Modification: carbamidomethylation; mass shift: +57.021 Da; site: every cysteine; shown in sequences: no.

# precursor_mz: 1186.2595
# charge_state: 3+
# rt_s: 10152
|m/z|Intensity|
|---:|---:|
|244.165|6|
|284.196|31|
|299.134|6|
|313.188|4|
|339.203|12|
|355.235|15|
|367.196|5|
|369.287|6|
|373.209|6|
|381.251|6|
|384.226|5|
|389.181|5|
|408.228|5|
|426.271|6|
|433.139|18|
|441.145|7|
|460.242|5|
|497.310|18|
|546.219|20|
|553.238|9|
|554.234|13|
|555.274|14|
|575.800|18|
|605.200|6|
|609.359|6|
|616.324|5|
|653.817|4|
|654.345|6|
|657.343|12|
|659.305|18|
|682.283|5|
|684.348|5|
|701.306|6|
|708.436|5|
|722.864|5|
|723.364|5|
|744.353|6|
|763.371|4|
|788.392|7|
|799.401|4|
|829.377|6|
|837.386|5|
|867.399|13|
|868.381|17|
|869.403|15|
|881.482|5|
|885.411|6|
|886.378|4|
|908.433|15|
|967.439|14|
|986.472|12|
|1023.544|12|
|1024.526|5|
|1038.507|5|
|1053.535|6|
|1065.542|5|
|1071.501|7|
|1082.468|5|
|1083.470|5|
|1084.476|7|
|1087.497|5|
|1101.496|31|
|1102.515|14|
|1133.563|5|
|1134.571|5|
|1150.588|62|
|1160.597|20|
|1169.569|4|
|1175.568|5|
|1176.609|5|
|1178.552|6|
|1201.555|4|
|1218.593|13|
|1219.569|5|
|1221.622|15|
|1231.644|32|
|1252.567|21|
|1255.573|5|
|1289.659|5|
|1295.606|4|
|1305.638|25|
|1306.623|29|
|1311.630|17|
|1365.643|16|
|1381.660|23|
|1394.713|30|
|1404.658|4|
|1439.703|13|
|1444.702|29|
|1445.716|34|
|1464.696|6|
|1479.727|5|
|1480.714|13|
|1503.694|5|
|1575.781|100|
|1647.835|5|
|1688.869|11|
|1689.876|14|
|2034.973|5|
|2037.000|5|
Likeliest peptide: LQIAACSNQDPLQGTTGLIPLLGIDVWEHAYY (99%)
Chemical formula: C161H246N40O49S
Precursor error: -4.0 ppm
Intensity explained: 35%
Cleavages seen: 16 of 31
Source protein: Superoxide dismutase [Mn], mitochondrial (Sod2, P09671)
Taxon: Mus musculus
Measured neutral mass: 3555.757 Da
Termini: one end was not made by the enzyme
Residues whose order the peaks leave open: L1-I3, S7-Q9, P11-L12, G14-L18, P20-L21, G23-I24, V26-W27, H29-Y32
Ions assigned:
| m/z | ion |
|---|---|
| 1575.78 | y13 |
| 284.20 | internal-GLI |
| 1101.50 | b10 |
| 1252.57 | y10 |
| 497.31 | b5 |
| 1311.63 | b12 |
| 1365.64 | y11 |
| 355.24 | b3 |
| 967.44 | y7 |
| 1689.88 | y14 isotope |
| 1439.70 | b13 |
| 657.34 | b6 |
| 986.47 | b9 |
| 339.20 | internal-PLQ |
| 1688.87 | y14 |
| 553.24 | y4 |
| 788.39 | y13++ |
| 1084.48 | b10-NH3 |
| 609.36 | internal-PLLGID |
| 373.21 | internal-TTGL |
| 381.25 | internal-GLIP |
| 426.27 | b4 |
| 1083.47 | b10-H2O |
| 1082.47 | y8 |
| 682.28 | y5 |
| 384.23 | internal-QIAA |
| 313.19 | internal-QIA |

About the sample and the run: The biological source of the sample is Mus musculus. Sample conditions: genotype: wild type. For digestion, trypsin was used. Peptides were fragmented with HCD and the spectra were recorded on Q Exactive Plus.